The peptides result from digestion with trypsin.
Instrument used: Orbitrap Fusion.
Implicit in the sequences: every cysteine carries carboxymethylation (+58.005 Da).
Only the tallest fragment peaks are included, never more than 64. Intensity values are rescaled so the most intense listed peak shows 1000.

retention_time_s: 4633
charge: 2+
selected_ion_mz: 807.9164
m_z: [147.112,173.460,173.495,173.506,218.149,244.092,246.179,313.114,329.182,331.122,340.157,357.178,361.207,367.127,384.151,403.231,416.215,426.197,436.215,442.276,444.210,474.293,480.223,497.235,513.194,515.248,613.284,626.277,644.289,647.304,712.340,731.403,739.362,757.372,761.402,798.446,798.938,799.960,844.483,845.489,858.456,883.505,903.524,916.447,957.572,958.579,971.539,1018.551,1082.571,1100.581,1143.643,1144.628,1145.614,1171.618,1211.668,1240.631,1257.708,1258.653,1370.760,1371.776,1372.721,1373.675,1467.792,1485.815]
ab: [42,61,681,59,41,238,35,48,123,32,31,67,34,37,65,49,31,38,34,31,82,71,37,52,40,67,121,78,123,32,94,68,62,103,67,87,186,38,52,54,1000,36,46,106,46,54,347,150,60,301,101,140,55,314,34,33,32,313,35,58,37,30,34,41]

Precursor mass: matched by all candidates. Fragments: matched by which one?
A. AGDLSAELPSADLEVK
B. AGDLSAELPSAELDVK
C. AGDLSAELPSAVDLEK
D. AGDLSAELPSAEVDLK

AGDLSAELPSAELDVK, choice B.

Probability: 99%
Peak identities: y8 858.46 | y9 971.54 | y11 1171.62 | y12 1258.65 | y10 1100.58 | b3 244.09 | b7 644.29 | a4 329.18 | int(PSAELD) 613.28 | b8 757.37 | b5 444.21 | b7-18 626.28 | y4 474.29 | y7 761.40 | b4 357.18 | b6 515.25 | b8-18 739.36 | y10-18 1082.57 | b6-18 497.24 | y1 147.11 | b5-18 426.20 | y2 246.18 | y3 361.21 | y12-18 1240.63 | a5 416.22
Probable second peptide in the scan: KNNLGELINTLNAAK [z=2] - y2 218.15 | y4 403.23 | y7 731.40 | y8 844.48 | y9 957.57 | y13 1370.76